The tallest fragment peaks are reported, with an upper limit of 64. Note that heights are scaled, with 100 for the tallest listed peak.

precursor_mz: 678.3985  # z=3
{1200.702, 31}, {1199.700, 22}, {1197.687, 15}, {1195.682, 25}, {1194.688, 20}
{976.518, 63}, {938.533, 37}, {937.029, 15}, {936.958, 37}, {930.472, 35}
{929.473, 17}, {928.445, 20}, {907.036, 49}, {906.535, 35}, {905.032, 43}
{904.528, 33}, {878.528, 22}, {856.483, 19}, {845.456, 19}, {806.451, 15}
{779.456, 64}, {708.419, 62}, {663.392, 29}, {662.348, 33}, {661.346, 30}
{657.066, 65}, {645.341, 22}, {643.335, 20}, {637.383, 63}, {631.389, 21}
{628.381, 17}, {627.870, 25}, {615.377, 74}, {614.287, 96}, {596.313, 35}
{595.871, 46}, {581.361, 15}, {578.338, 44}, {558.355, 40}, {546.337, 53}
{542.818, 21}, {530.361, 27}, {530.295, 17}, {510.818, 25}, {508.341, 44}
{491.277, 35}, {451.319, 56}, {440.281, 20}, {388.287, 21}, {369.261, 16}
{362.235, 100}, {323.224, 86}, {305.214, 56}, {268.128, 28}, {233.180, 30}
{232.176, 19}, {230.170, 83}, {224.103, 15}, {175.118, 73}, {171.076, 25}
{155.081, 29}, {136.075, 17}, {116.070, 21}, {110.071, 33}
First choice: [TMTpro]-K[TMTpro]AM[Oxidation]EAVAAQ[Deamidated]GK[TMTpro] (almost certain)
Elemental formula: C70[13C]21H156N16[15N]6O26S | Theoretical neutral mass: 2032.1808 Da | Error: -3.5 ppm | Bond coverage: 8 of 10 | Observed mass: 2032.174 Da
Peak assignments:
657.07 parent-64(3+)
779.46 y5
637.38 y3
708.42 y4
305.21 cleaved tag
451.32 y1
508.34 y2
578.34 b5(2+)
663.39 b7(2+)
627.87 b6(2+)
878.53 y6
542.82 b4(2+)
369.26 b1(2+)

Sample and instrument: Sample source (organism): Homo sapiens. Peptides were generated by digestion with trypsin. Fragment spectra were generated by HCD and measured on Orbitrap Exploris 480.